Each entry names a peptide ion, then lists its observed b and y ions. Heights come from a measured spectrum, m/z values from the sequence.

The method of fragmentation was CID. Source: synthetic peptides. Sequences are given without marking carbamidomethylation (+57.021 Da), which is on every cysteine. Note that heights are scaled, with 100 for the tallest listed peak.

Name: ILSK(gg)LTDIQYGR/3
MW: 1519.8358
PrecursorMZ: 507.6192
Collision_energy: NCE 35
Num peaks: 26
227.18 12 b2
232.14 3 y2
262.13 2 y4++
314.21 1 b3
318.68 6 y5++
376.19 4 y6++
385.74 2 b6++
395.20 17 y3
426.71 6 y7++
443.26 4 b7++
483.26 3 y8++
499.80 4 b8++
523.26 20 y4
556.35 2 b4
563.83 5 b9++
604.33 3 y9++
636.35 5 y5
645.36 1 b10++
647.84 100 y10++
669.43 4 b5
704.38 12 y11++
751.37 3 y6
770.48 1 b6
852.42 1 y7
885.50 3 b7
965.51 1 y8

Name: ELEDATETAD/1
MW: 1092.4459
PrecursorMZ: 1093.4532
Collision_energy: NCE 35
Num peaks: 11
487.20 3 b4
536.22 5 y5
558.24 5 b5
607.26 3 y6
659.29 12 b6
722.28 5 y7
788.33 29 b7
851.33 3 y8
889.38 47 b8
960.42 100 b9
964.41 1 y9

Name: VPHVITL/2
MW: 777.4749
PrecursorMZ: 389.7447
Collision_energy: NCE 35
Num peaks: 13
132.10 37 y1
197.13 3 b2
233.15 88 y2
324.20 19 b6++
334.19 6 b3
340.21 1 y6++
346.23 7 y3
433.26 14 b4
445.30 2 y4
546.34 100 b5
582.36 2 y5
647.39 93 b6
679.41 8 y6

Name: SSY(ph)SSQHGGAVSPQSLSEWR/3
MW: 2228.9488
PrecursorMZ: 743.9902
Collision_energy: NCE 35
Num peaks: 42
361.20 19 y2
418.10 1 b3
429.14 1 b7++
453.23 2 y7++
486.17 3 b9++
490.24 8 y3
501.75 100 y8++
505.13 1 b4
521.68 25 b10++
545.27 47 y9++
571.22 26 b11++
577.27 33 y4
592.17 6 b5
594.80 5 y10++
614.74 35 b12++
630.32 21 y11++
658.83 4 y12++
663.26 4 b13++
687.34 2 y13++
690.36 19 y5
727.29 15 b14++
755.87 4 y14++
770.81 4 b15++
777.39 32 y6
827.35 6 b16++
857.28 5 b7
863.42 4 y16++
870.86 6 b17++
905.45 7 y7
906.93 7 y17++
914.30 4 b8
935.39 8 b18++
971.33 4 b9
1002.50 78 y8
1028.43 16 b19++
1042.36 20 b10
1071.97 4 y19++
1089.53 56 y9
1141.43 35 b11
1188.60 3 y10
1228.46 17 b12
1259.64 2 y11

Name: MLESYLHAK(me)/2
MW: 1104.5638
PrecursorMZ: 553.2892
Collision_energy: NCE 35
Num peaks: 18
161.13 1 y1
232.17 5 y2
245.13 24 b2
366.71 1 y6++
369.22 11 y3
374.17 12 b3
431.23 11 y7++
461.21 3 b4
482.31 16 y4
487.77 21 y8++
624.27 2 b5
645.37 15 y5
732.40 46 y6
737.35 3 b6
861.45 100 y7
874.41 7 b7
945.45 7 b8
974.53 12 y8

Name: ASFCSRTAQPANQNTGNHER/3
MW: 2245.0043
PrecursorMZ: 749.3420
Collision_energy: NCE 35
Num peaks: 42
304.16 4 y2
357.17 3 y6++
405.68 3 b7++
414.19 8 y7++
441.22 7 y3
466.18 3 b4
478.22 4 y8++
505.23 15 b9++
535.24 11 y9++
553.21 3 b5
553.76 11 b10++
555.26 4 y4
570.76 17 y10++
589.27 30 b11++
612.28 17 y5
619.29 100 y11++
646.30 4 b12++
683.32 3 y12++
709.31 6 b6
710.33 25 b13++
713.33 28 y6
718.83 14 y13++
767.35 6 b14++
817.87 7 b15++
827.38 28 y7
847.41 6 y15++
881.39 14 b8
890.93 4 y16++
903.40 3 b17++
955.43 11 y8
970.94 6 y17++
971.93 3 b18++
1009.45 75 b9
1036.45 14 b19++
1044.47 8 y18++
1069.48 21 y9
1087.99 3 y19++
1140.51 4 y10
1177.54 8 b11
1237.57 14 y11
1291.58 8 b12
1419.64 3 b13

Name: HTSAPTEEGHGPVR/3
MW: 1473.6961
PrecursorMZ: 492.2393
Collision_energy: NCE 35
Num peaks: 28
175.12 8 y1
239.11 18 b2
283.16 35 y5++
311.67 33 y6++
371.24 20 y3
376.20 27 y7++
397.18 6 b4
427.19 4 b8++
428.26 76 y4
440.72 4 y8++
455.70 4 b9++
524.23 12 b10++
539.77 43 y10++
552.74 6 b11++
565.32 20 y5
575.29 14 y11++
595.28 6 b6
601.27 6 b12++
618.80 100 y12++
622.34 25 y6
650.80 14 b13++
669.33 76 y13++
724.33 8 b7
751.38 14 y7
853.37 4 b8
880.43 6 y8
910.39 6 b9
1078.53 4 y10

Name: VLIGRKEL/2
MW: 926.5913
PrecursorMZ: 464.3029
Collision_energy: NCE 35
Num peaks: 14
213.16 33 b2
261.14 1 y2
301.68 5 y5++
326.24 3 b3
358.23 100 y6++
389.24 6 y3
398.76 45 b7++
414.77 56 y7++
539.37 2 b5
545.34 1 y4
602.36 50 y5
667.46 13 b6
715.45 98 y6
828.53 3 y7

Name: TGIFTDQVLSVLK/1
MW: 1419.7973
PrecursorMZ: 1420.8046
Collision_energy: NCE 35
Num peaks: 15
446.30 3 y4
559.38 33 y5
635.30 28 b6
658.45 29 y6
763.36 26 b7
786.51 88 y7
862.43 100 b8
901.54 7 y8
975.51 74 b9
1002.58 26 y9
1062.55 36 b10
1149.65 36 y10
1161.61 31 b11
1262.74 19 y11
1274.70 40 b12

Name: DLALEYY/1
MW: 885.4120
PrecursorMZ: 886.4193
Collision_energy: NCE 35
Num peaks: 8
300.16 6 b3
345.14 2 y2
413.24 6 b4
474.19 4 y3
542.28 38 b5
587.27 5 y4
658.31 4 y5
705.35 100 b6

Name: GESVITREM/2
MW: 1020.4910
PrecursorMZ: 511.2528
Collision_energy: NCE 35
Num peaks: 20
150.06 4 y1
187.07 13 b2
274.10 8 b3
279.10 14 y2
325.17 2 y5++
372.21 2 b7++
373.17 18 b4
374.70 5 y6++
418.22 14 y7++
435.20 36 y3
436.73 14 b8++
482.74 20 y8++
486.26 31 b5
536.25 87 y4
587.30 13 b6
649.33 100 y5
743.40 51 b7
748.40 12 y6
835.43 25 y7
872.45 23 b8

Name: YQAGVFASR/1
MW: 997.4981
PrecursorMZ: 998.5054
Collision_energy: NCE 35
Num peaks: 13
292.13 39 b2
333.19 13 y3
363.17 31 b3
420.19 36 b4
480.26 54 y4
519.26 66 b5
579.32 31 y5
636.35 69 y6
666.32 45 b6
707.38 100 y7
737.36 44 b7
824.39 24 b8
835.44 25 y8

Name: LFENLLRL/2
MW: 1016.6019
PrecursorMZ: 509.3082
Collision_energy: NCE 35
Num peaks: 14
261.16 35 b2
288.20 35 y2
379.23 2 y6++
390.20 8 b3
401.29 45 y3
443.76 100 b7++
452.77 14 y7++
514.37 6 y4
617.33 18 b5
628.41 25 y5
730.41 11 b6
757.46 83 y6
886.51 15 b7
904.53 8 y7